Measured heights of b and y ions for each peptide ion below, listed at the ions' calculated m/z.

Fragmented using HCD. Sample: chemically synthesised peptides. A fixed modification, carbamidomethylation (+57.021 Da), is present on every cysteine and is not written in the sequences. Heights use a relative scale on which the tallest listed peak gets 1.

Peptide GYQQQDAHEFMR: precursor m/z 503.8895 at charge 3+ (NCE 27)
- 175.119 | 0.26 "y1"
- 221.092 | 0.68 "b2"
- 306.159 | 0.16 "y2"
- 349.151 | 0.21 "b3"
- 360.168 | 0.42 "y5^2"
- 395.687 | 0.74 "y6^2"
- 453.200 | 0.58 "y7^2"
- 517.230 | 0.68 "y8^2"
- 581.259 | 0.84 "y9^2"
- 582.270 | 0.68 "y4"
- 645.288 | 1.00 "y10^2"
- 719.329 | 0.47 "y5"
- 790.366 | 0.32 "y6"
- 905.393 | 0.37 "y7"
- 1033.452 | 0.32 "y8"

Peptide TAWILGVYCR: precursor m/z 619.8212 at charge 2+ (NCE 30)
- 173.092 | 0.09 "b2"
- 175.119 | 0.03 "y1"
- 335.150 | 0.02 "y2"
- 359.171 | 0.47 "b3"
- 472.255 | 0.17 "b4"
- 498.213 | 0.14 "y3"
- 533.779 | 0.02 "y8^2"
- 585.340 | 0.04 "b5"
- 597.281 | 0.09 "y4"
- 654.303 | 0.93 "y5"
- 767.387 | 1.00 "y6"
- 880.471 | 0.42 "y7"
- 1066.550 | 0.14 "y8"

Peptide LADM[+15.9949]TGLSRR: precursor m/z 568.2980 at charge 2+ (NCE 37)
- 175.119 | 1.00 "y1"
- 185.128 | 0.58 "b2"
- 294.682 | 0.48 "y5^2"
- 300.155 | 0.52 "b3"
- 331.220 | 0.06 "y2"
- 345.206 | 0.24 "y6^2"
- 418.252 | 0.12 "y3"
- 418.724 | 0.70 "y7^2"
- 476.237 | 0.12 "y8^2"
- 511.756 | 0.15 "y9^2"
- 531.336 | 0.03 "y4"
- 588.358 | 0.21 "y5"
- 689.405 | 0.15 "y6"
- 951.468 | 0.03 "y8"
- 961.477 | 0.03 "b9"

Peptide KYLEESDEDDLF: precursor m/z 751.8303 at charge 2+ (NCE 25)
- 166.086 | 0.33 "y1"
- 279.170 | 0.11 "y2"
- 292.166 | 0.02 "b2"
- 405.250 | 0.07 "b3"
- 497.722 | 0.02 "b8^2"
- 534.292 | 0.09 "b4"
- 555.235 | 0.03 "b9^2"
- 612.749 | 0.17 "b10^2"
- 663.335 | 0.10 "b5"
- 669.291 | 0.04 "b11^2"
- 750.367 | 0.05 "b6"
- 865.394 | 0.07 "b7"
- 994.436 | 0.08 "b8"
- 1098.411 | 0.01 "y9"
- 1109.463 | 0.07 "b9"
- 1224.490 | 1.00 "b10"
- 1337.574 | 0.29 "b11"

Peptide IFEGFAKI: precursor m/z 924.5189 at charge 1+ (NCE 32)
- 260.197 | 1.00 "y2"
- 261.160 | 0.64 "b2"
- 331.234 | 0.61 "y3"
- 390.202 | 0.22 "b3"
- 447.224 | 0.56 "b4"
- 478.302 | 0.29 "y4"
- 535.324 | 0.63 "y5"
- 594.292 | 0.29 "b5"
- 664.366 | 0.53 "y6"
- 665.329 | 0.31 "b6"
- 793.424 | 0.19 "b7"
- 811.435 | 0.71 "y7"

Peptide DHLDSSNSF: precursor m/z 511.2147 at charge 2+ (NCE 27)
- 166.086 | 1.00 "y1"
- 253.093 | 0.25 "b2"
- 253.118 | 0.48 "y2"
- 366.177 | 0.18 "b3"
- 428.675 | 0.16 "b8^2"
- 481.204 | 0.21 "b4"
- 568.236 | 0.24 "b5"
- 655.268 | 0.20 "b6"
- 769.311 | 0.65 "b7"
- 856.343 | 0.65 "b8"

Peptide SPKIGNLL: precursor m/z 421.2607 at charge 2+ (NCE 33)
- 132.102 | 0.80 "y1"
- 185.092 | 0.19 "b2"
- 245.186 | 0.12 "y2"
- 299.171 | 0.04 "b6^2"
- 313.187 | 0.16 "b3"
- 377.745 | 0.06 "y7^2"
- 426.271 | 0.22 "b4"
- 483.293 | 0.09 "b5"
- 529.334 | 0.03 "y5"
- 597.336 | 1.00 "b6"
- 657.429 | 0.12 "y6"
- 710.420 | 0.24 "b7"
- 754.482 | 0.03 "y7"

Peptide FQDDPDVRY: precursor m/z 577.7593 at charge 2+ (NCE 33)
- 182.081 | 0.08 "y1"
- 276.134 | 0.22 "b2"
- 338.182 | 0.08 "y2"
- 391.161 | 0.05 "b3"
- 437.251 | 0.79 "y3"
- 504.225 | 0.01 "y8^2"
- 506.188 | 0.04 "b4"
- 552.278 | 0.06 "y4"
- 649.330 | 1.00 "y5"
- 764.357 | 0.16 "y6"
- 879.384 | 0.55 "y7"
- 1007.443 | 0.07 "y8"

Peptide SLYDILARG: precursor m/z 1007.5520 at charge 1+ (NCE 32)
- 201.123 | 0.13 "b2"
- 232.140 | 0.07 "y2"
- 303.178 | 0.03 "y3"
- 364.187 | 0.06 "b3"
- 416.262 | 0.04 "y4"
- 479.214 | 0.39 "b4"
- 529.346 | 1.00 "y5"
- 592.298 | 0.24 "b5"
- 644.373 | 0.04 "y6"
- 705.382 | 0.07 "b6"
- 932.520 | 0.12 "b8"

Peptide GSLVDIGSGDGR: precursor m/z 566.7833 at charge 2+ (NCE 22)
- 145.061 | 0.01 "b2"
- 232.140 | 0.06 "y2"
- 258.145 | 0.32 "b3"
- 347.167 | 0.02 "y3"
- 357.213 | 0.35 "b4"
- 404.189 | 0.11 "y4"
- 438.215 | 0.09 "y9^2"
- 472.240 | 0.18 "b5"
- 491.221 | 0.18 "y5"
- 494.757 | 0.14 "y10^2"
- 538.273 | 0.01 "y11^2"
- 548.242 | 1.00 "y6"
- 585.324 | 0.32 "b6"
- 642.346 | 0.07 "b7"
- 661.326 | 0.26 "y7"
- 729.378 | 0.04 "b8"
- 776.353 | 0.81 "y8"
- 875.422 | 0.23 "y9"
- 988.506 | 0.01 "y10"

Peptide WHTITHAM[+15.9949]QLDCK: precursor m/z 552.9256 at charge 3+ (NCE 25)
- 147.113 | 0.03 "y1"
- 307.143 | 0.41 "y2"
- 324.146 | 0.37 "b2"
- 388.696 | 0.04 "b6^2"
- 422.170 | 0.03 "y3"
- 424.214 | 0.04 "b7^2"
- 425.193 | 0.04 "b3"
- 441.196 | 0.03 "y7^2"
- 497.732 | 0.03 "b8^2"
- 509.726 | 0.04 "y8^2"
- 535.254 | 0.03 "y4"
- 560.250 | 0.09 "y9^2"
- 561.761 | 0.03 "b9^2"
- 616.792 | 0.07 "y10^2"
- 618.303 | 0.03 "b10^2"
- 663.313 | 0.03 "y5"
- 667.316 | 1.00 "y11^2"
- 675.817 | 0.41 "b11^2"
- 735.845 | 0.25 "y12^2"
- 755.832 | 0.03 "b12^2"
- 810.348 | 0.04 "y6"
- 881.386 | 0.04 "y7"